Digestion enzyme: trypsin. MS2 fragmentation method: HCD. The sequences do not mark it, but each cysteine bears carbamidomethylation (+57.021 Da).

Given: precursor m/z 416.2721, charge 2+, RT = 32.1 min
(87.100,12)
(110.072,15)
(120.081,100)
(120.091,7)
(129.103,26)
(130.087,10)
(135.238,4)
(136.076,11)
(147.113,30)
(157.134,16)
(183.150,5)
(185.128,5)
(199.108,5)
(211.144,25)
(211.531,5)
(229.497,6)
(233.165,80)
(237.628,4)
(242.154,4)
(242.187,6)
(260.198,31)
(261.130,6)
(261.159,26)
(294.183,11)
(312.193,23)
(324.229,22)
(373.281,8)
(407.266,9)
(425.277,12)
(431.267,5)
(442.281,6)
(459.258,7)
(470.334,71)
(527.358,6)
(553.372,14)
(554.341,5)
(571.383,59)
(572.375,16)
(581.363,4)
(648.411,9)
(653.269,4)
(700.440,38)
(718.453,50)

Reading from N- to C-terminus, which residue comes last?
K (lysine).

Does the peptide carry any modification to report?
No modification to report.

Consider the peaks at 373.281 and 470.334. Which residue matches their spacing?
The peaks are 97.053 apart, matching proline (P) with residue mass 97.053.

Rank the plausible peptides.
IFTPLLK
Estimated probability: 0.98

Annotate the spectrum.
imm F = 120.081, y1-H2O = 129.103, y1-NH3 = 130.087, y1 = 147.113, int(PL-CO) = 183.150, int(TP) = 199.108, int(PL) = 211.144, a2 = 233.165, y2-H2O = 242.187, y2 = 260.198, b2 = 261.159, int(TPL-H2O) = 294.183, int(TPL) = 312.193, int(PLL) = 324.229, y3 = 373.281, precursor-H2O++ = 407.266, int(TPLL) = 425.277, a4 = 431.267, b4 = 459.258, y4 = 470.334, y5-H2O = 553.372, b5-H2O = 554.341, y5 = 571.383, y6-H2O = 700.440, y6 = 718.453

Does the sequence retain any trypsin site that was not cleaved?
There are none.

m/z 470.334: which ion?
m/z 470.334 = y4; the last 4 residues (PLLK), charge 1+.